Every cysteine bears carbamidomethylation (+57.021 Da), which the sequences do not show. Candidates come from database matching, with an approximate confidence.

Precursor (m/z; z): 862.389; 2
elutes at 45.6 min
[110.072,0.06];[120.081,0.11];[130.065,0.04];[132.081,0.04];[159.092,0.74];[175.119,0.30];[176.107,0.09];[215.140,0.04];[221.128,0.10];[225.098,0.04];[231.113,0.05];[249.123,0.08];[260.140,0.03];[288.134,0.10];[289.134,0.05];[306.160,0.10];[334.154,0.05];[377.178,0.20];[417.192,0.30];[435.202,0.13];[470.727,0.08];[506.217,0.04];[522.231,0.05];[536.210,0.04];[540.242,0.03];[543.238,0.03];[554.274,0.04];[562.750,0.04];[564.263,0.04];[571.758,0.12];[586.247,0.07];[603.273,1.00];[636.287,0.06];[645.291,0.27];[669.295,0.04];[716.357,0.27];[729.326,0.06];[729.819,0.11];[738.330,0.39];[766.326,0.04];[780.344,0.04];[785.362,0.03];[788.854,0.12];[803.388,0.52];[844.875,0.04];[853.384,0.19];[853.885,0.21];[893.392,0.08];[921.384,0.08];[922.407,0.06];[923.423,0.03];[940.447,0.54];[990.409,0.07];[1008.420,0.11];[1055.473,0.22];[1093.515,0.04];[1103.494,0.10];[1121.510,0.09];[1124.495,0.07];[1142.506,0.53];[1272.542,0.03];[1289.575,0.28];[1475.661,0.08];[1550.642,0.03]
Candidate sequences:
1) FTWFSDHSLPESDR 0.99
Molecular formula: C78H106N20O25 | Theoretical neutral mass: 1722.7638 Da | Intensity explained: 94% | Protein's organism: Homo sapiens | Stretches of unproven order: S12-D13
Fragment ions:
y1 175.119
y3 377.178
y4 506.217
y5 603.273
y6 716.357
y7 803.388
y8 940.447
y8++ 470.727
y9 1055.473
y10 1142.506
y10++ 571.758
y11 1289.575
y11++ 645.291
y12 1475.661
y12++ 738.330
y13++ 788.854
b2 249.123
b3 435.202
b7 921.384
b8 1008.420
b9 1121.510
y5-NH3 586.247
y8-NH3 923.423
y10-H2O 1124.495
y10-H2O++ 562.750
y11-NH3 1272.542
y11-H2O++ 636.287
y12-H2O++ 729.326
y12-NH3++ 729.819
y13-NH3++ 780.344
b2-H2O 231.113
b3-H2O 417.192
b4-H2O 564.263
b6-H2O 766.326
b8-H2O 990.409
b9-H2O 1103.494
a2 221.128
a7 893.392
a9 1093.515
precursor-H2O++ 853.384
internal-HS 225.098
internal-TW-CO 260.140
internal-TW 288.134
internal-WF-CO 306.160
internal-WF 334.154
internal-TWFS 522.231
internal-WFSD 536.210
H immonium 110.072
F immonium 120.081
W immonium 159.092
precursor-H2O++ M+1 853.885

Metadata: The biological source of the sample is Homo sapiens. Tandem mass spectra were obtained by HCD.